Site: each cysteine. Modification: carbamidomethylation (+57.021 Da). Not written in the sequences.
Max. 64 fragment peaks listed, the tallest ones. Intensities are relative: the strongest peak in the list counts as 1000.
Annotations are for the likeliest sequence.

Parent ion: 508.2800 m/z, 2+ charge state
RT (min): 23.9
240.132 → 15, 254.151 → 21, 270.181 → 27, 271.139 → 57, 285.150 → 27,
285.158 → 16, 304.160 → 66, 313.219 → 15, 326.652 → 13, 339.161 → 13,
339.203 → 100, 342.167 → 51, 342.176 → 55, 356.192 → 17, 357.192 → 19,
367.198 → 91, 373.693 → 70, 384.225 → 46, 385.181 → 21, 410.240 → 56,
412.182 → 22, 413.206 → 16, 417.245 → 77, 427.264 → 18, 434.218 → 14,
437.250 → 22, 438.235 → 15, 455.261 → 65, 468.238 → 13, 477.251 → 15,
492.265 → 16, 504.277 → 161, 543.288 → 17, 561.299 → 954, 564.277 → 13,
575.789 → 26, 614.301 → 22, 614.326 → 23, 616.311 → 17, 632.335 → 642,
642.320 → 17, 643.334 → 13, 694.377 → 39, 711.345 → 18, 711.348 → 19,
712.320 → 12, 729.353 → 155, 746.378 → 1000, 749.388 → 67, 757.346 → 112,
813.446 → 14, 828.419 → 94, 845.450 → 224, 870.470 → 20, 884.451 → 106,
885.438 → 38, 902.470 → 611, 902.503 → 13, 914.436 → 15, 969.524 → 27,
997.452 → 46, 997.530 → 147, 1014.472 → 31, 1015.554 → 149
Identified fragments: [(746.38, "y7"), (561.30, "y5"), (632.34, "y6"), (902.47, "y9"), (845.45, "y8"), (504.28, "y4"), (729.35, "y7-NH3"), (1015.55, "precursor"), (884.45, "y9-H2O"), (828.42, "y8-NH3"), (367.20, "b4-NH3"), (417.25, "y3"), (373.69, "y7²⁺"), (304.16, "y2"), (455.26, "b5"), (271.14, "int. GVN"), (342.18, "int. GVNA"), (384.23, "b4"), (885.44, "y9-NH3"), (270.18, "b3"), (614.33, "y6-H2O"), (437.25, "b5-H2O"), (427.26, "a5"), (543.29, "y5-H2O"), (285.16, "int. VNA"), (438.24, "b5-NH3")]
Putative peptide: IGVNAGSLER
P(correct): 0.99
PTMs: none; Formula: C42H74N14O15; Monoisotopic mass: 1014.5458 Da; Error: -0.4 ppm; Bond coverage: 8 of 9; Protein: 4-hydroxy-3-methylbut-2-en-1-yl diphosphate synthase (flavodoxin) (ispG, Q9A9W0)

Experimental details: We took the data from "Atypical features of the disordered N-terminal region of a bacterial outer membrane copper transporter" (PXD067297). The sample analysed here came from Caulobacter vibrioides NA1000. Conditions of this sample: strain: NA1000; medium: PYE. The proteins underwent trypsin digestion. Acquisition was done on timsTOF Pro.